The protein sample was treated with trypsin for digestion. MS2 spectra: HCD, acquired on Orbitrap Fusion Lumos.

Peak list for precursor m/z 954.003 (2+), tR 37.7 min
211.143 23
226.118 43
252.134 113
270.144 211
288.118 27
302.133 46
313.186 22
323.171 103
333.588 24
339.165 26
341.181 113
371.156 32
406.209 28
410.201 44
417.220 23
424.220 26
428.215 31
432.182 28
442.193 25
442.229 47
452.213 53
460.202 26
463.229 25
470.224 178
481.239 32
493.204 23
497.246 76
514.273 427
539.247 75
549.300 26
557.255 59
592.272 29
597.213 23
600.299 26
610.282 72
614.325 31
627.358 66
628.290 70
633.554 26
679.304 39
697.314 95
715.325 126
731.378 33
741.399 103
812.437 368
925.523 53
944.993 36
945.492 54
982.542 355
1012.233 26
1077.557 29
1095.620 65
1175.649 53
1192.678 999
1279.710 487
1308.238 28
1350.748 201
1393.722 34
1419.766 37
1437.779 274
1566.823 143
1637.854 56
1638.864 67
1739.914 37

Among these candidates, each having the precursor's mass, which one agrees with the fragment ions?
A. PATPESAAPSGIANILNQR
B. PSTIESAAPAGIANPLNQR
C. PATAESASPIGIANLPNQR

PATAESASPIGIANLPNQR (C).

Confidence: 99%
Annotation: 211.143 -> int. PI; 252.134 -> b3-H2O; 270.144 -> b3; 288.118 -> int. AES; 302.133 -> int. TAE; 313.186 -> a4; 323.171 -> b4-H2O; 341.181 -> b4; 417.220 -> y3; 442.229 -> a5; 452.213 -> b5-H2O; 470.224 -> b5; 497.246 -> y4-NH3; 514.273 -> y4; 539.247 -> b6-H2O; 557.255 -> b6; 600.299 -> a7; 610.282 -> b7-H2O; 627.358 -> y5; 628.290 -> b7; 697.314 -> b8-H2O; 715.325 -> b8; 741.399 -> y6; 812.437 -> y7; 925.523 -> y8; 944.993 -> p-H2O++; 945.492 -> p-NH3++; 982.542 -> y9; 1077.557 -> b12-H2O; 1095.620 -> y10; 1175.649 -> y11-NH3; 1192.678 -> y11; 1279.710 -> y12; 1350.748 -> y13; 1393.722 -> b15; 1419.766 -> y14-H2O; 1437.779 -> y14; 1566.823 -> y15; 1637.854 -> y16; 1638.864 -> y16 isotope